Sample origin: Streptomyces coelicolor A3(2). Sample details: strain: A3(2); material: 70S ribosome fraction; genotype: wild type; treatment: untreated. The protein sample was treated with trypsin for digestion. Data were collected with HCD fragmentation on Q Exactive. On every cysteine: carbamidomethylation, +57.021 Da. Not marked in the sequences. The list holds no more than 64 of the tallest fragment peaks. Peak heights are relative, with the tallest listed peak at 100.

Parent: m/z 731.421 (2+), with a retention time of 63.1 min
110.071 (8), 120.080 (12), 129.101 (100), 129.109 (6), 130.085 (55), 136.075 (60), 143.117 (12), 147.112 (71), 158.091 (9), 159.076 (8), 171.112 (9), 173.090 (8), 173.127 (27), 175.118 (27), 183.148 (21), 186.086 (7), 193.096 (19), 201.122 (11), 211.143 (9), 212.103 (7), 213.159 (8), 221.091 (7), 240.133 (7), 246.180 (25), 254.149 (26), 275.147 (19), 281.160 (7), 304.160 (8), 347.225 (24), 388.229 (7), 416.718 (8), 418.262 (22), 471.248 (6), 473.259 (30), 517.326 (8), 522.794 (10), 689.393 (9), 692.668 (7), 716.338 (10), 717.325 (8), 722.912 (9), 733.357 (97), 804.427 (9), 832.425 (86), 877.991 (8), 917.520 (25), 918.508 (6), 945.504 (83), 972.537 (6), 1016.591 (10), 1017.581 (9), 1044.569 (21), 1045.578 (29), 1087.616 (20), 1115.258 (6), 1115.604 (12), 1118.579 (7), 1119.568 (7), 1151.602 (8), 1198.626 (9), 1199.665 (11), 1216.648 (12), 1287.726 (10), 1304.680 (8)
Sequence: RYAGIGDVIVATVK, 0.99
Mods: none
Calculated monoisotopic mass: 1460.8351 Da
Intensity explained: 70%
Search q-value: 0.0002
Protein match: Large ribosomal subunit protein uL14 (rplN, Q9L0D0)
Precursor neutral mass: 1460.827 Da
Stretches of unproven order: R1-D7
Ions assigned: 129.101 y_1-H2O+, 733.357 b_7+, 832.425 b_8+, 945.504 b_9+, 147.112 y_1+, 136.075 Y immonium, 130.085 y_1-NH3+, 473.259 b_9++, 173.127 int TV-CO, 246.180 y_2+, 347.225 y_3+, 418.262 y_4+, 1044.569 b_10+, 1087.616 a_11+, 1115.604 b_11+, 1216.648 b_12+, 143.117 int GI-CO, 201.122 int TV, 1199.665 b_12-NH3+, 1287.726 y_13-H2O+, 716.338 b_7-NH3+, 522.794 b_10++, 804.427 a_8+, 171.112 int GI, 1198.626 b_12-H2O+, 722.912 precursor-NH3++, 517.326 y_5+, 213.159 int VI, 416.718 b_8++, 173.090 int AT